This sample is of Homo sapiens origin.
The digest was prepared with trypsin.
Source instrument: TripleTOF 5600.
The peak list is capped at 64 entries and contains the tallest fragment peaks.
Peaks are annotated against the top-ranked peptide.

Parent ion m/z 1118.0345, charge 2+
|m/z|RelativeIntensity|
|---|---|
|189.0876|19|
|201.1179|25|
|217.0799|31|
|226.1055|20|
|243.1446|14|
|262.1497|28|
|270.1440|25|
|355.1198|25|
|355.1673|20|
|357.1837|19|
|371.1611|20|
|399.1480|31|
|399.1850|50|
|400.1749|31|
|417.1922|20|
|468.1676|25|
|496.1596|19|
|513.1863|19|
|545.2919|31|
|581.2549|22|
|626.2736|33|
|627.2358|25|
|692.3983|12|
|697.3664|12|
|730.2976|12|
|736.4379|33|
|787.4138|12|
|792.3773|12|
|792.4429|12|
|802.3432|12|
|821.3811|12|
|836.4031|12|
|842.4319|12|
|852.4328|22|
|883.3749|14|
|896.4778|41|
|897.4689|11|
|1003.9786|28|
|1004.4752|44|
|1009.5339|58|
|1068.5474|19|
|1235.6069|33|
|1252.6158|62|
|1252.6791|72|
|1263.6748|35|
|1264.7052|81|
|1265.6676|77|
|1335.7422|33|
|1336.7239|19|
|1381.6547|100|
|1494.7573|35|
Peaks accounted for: 262.1497: y2 +SR | 736.4379: y6 | 896.4778: y7 +C(cam) | 1009.5339: y8 +L | 1252.6158: y10 +QD | 1381.6547: y11 +E | 1494.7573: y12 +L | 1003.9786: y17(2+) | 1235.6069: y10-NH3 | 399.1480: PDGE internal | 626.2736: PDGENL internal | 1004.4752: y17(2+) M+1
Plausible peptides:
1. EVPDGENLEQDLC(cam)TFLISR, good, 90%
PTMs: carbamidomethylation on C13 | Chemical formula: C95H151N25O35S | Error: +0.9 ppm | Intensity explained: 35% | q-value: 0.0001 | Protein's organism: Homo sapiens | Order taken from the database: E1-V2, P3-N7, Q10-D11, T14-I17, S18-R19